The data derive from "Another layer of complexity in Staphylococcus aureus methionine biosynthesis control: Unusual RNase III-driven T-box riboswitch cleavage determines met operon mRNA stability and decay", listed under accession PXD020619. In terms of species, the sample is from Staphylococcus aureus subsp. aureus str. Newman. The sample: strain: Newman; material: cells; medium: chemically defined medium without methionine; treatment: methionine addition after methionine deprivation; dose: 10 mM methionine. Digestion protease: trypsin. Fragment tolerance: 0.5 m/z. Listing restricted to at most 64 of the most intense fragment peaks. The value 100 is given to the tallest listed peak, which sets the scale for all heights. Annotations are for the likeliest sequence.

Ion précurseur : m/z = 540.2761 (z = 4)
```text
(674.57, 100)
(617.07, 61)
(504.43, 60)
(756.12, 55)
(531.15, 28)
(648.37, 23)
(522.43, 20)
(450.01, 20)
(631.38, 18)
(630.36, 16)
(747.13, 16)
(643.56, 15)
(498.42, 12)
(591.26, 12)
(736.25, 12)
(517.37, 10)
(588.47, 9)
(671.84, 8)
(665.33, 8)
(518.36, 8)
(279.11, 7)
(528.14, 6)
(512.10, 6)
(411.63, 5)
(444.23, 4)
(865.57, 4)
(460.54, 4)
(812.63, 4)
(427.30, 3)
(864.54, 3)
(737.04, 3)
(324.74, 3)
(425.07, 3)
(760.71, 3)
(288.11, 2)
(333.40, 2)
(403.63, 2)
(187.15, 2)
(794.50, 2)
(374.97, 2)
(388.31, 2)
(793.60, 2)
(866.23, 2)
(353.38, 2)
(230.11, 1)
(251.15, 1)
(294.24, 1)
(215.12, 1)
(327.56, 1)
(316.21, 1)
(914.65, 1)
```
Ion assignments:
531.15 → y9^2
588.47 → y10^2 +D
617.07 → y11^2 +G
411.63 → y11^3
674.57 → y12^2 +D
450.01 → y12^3
756.12 → y13^2 +Y
504.43 → y13^3
812.63 → y14^2 +I
648.37 → b6
747.13 → y13-H2O^2
498.42 → y13-H2O^3
630.36 → b6-H2O
631.38 → b6-NH3
591.26 → y15^3 or y5-NH3
665.33 → y12-H2O^2 or b18-H2O^3
Candidate sequences:
- DNGTFIYDGDEPLLKPHVK, probability 99%
Molecular formula: C98H148N24O31 | Explained intensity: 75% | Cleavages seen: 6 of 18 | Protein match: UDP-N-acetylmuramoyl-tripeptide--D-alanyl-D-alanine ligase (murF, A0A0H3KHX6) | Protein positions: 217-235 | Taxon: Staphylococcus aureus | Precursor neutral mass: 2157.075 Da | Order not shown by the fragments: D1-F5, E11-K19